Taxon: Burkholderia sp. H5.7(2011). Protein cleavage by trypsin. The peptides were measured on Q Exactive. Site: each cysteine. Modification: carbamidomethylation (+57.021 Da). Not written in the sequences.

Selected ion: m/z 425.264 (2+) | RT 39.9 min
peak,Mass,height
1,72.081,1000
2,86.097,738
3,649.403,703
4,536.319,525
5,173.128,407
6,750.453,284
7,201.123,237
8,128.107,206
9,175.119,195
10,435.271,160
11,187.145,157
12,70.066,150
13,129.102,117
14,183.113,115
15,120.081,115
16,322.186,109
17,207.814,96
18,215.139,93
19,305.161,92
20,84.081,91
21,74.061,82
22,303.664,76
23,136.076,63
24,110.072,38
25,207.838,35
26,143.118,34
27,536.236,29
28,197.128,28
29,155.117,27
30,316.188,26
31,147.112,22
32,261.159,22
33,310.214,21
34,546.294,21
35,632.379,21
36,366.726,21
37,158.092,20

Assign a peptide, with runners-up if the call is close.
VTLTIFR - 99%

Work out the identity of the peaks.
72.081 imm V, 74.061 imm T, 86.097 imm L/I, 120.081 imm F, 158.092 y1-NH3, 173.128 a2, 175.119 y1, 183.113 b2-H2O, 187.145 internal-TL-CO, 197.128 internal-TL-H2O, 201.123 b2, 215.139 internal-TL, 261.159 internal-IF, 305.161 y2-NH3, 316.188 internal-TLT, 322.186 y2, 366.726 y6-H2O²⁺, 435.271 y3, 536.319 y4, 632.379 y5-NH3, 649.403 y5, 750.453 y6

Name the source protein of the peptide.
Peptidase S41 (VL15_17220, A0A0J5WWI2, Burkholderia cepacia), residues 164 to 170; the same sequence is also encoded elsewhere (other genes: 18).

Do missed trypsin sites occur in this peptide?
Zero.

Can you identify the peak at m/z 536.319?
m/z 536.319 is labelled y4, which refers to the last 4 residues (TIFR), charge 1+.